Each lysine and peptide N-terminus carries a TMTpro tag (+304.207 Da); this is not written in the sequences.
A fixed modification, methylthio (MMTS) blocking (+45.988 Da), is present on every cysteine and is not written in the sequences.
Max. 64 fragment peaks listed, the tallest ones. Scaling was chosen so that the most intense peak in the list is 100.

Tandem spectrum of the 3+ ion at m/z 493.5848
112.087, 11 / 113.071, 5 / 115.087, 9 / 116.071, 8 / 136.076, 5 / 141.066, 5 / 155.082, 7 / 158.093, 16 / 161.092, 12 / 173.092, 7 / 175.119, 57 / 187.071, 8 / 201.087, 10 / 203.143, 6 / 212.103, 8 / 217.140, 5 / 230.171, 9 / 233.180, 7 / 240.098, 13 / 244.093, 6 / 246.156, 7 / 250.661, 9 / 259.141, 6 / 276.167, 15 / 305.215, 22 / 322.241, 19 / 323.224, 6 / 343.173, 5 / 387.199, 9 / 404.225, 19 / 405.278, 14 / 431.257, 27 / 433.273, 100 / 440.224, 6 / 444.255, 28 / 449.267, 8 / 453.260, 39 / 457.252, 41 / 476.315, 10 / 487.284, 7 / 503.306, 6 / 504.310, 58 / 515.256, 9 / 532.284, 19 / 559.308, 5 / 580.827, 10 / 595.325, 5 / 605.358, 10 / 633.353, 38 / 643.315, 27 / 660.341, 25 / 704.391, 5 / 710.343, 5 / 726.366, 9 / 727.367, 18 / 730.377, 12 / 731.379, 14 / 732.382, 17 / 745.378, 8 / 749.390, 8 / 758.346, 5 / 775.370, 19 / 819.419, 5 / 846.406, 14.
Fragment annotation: 175.119 y1; 276.167 y2; 404.225 y3; 532.284 y4; 660.341 y5; 775.370 y6; 846.406 y7; 433.273 b1; 504.310 b2; 633.353 b3; 704.391 b4; 819.419 b5; 158.093 y1-NH3; 259.141 y2-NH3; 387.199 y3-NH3; 515.256 y4-NH3; 643.315 y5-NH3; 758.346 y6-NH3; 487.284 b2-NH3; 405.278 a1; 476.315 a2; 605.358 a3; 173.092 int(AE-CO); 187.071 int(AD); 201.087 int(AE); 244.093 int(DQ); 112.087 Imm-R-NH3; 305.215 whole tag
First choice: QAEADQQQTR - 0.99
PTMs: only the fixed ones; Molecular formula: C53[13C]7H100N18[15N]2O23; Mass error: -8.1 ppm; Share of listed intensity explained: 57%; Bonds covered: 9 of 9; Observed mass: 1477.733 Da

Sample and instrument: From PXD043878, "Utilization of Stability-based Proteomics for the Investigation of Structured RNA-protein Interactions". Source species: Homo sapiens. Recorded for this sample: strain: LNCaP; material: nuclear lysate. Cleavage enzyme: trypsin. How were the spectra acquired? On Orbitrap Exploris 480, using HCD.